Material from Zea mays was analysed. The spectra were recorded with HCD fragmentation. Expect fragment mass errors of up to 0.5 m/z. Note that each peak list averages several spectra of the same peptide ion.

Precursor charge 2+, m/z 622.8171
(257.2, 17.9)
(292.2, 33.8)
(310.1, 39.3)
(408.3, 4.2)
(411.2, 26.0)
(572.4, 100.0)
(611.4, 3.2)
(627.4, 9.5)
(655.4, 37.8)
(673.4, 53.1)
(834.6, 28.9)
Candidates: {"GDHTYVPVTQK": "90%"}
Modified residues: none | Molecular formula: C55H85N15O18 | Calculated mass: 1243.6197 Da | Matched intensity: 95% | Residues the ladder does not order: G1-H3, Y5-V6, P7-K11
Peak labels:
572.4: y5
673.4: b6
310.1: b3
655.4: b6-H2O
292.2: b3-H2O
834.6: y7
411.2: b4
257.2: y2-H2O